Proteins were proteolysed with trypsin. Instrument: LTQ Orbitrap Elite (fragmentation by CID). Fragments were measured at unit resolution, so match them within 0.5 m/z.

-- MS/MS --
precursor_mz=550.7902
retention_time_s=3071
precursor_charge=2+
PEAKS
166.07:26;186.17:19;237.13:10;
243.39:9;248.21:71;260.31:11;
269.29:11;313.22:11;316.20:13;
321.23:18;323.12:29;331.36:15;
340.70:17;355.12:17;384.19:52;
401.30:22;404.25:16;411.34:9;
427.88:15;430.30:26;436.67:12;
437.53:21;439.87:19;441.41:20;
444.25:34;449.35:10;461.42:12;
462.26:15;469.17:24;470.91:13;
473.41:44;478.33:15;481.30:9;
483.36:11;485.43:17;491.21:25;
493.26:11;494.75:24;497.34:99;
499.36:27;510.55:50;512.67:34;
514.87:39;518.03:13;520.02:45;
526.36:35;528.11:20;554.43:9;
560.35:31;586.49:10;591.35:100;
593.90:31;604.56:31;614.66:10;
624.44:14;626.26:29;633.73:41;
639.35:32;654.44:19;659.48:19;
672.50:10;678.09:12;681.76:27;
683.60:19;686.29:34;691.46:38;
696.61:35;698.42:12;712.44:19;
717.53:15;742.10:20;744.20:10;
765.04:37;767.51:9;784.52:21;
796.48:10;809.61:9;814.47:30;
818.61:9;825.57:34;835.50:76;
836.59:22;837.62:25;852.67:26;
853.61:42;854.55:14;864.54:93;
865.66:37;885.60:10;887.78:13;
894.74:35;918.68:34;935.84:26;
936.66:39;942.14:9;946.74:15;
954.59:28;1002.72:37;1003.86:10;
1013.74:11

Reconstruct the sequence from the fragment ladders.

The precursor sits at m/z 550.7902 with charge 2+, so the neutral mass is 1099.566 Da.

y-ion series, C-terminus onward, starting at 19.018 (water plus a proton):
y2 248.21: +229.19 = a mass that would fit D + N, or K/Q + T
y4 491.21: +243.00 = a mass that would fit D + K/Q, or E + N, or G + W, or R + S
y5 604.56: +113.35 = L/I
y6 717.53: +112.97 = L/I
y7 864.54: +147.01 = F
Last y -> MH+ (whole peptide): 236.03 = a mass that would fit H + V

The b ions, taken from the N-terminus, build up from a proton (1.007):
b? 166.07: +165.06 = a gap, not read here
b? 237.13: +71.06 = A
b? 384.19: +147.06 = F
b? 497.34: +113.15 = L/I
b? 853.61: +356.27 = a gap, not read here
b? 954.59: +100.98 = T
Delta mass, final b ion to full peptide (MH+ minus water): 127.97 = K/Q

Combined: {165.06}AFLL{243.00}T(K/Q). These steps give only the mass of each gap. Each L may be isoleucine.

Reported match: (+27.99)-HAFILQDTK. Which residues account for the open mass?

(+27.99)-H accounts for the 165.06 gap (calc. 165.054).
QD accounts for the 243.00 gap (calc. 243.086).
Peptide mass: 1099.566 Da (calculated).

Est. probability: 90%
Fragment annotation: y2 = 248.21 | y4 = 491.21 | y5 = 604.56 | y6 = 717.53 | y7 = 864.54 | b1 = 166.07 | b2 = 237.13 | b3 = 384.19 | b4 = 497.34 | b7 = 853.61 | b8 = 954.59 | b7-H2O = 835.50 | b7-H2O M+1 = 836.59 | b7 M+1 = 854.55 | y7 M+1 = 865.66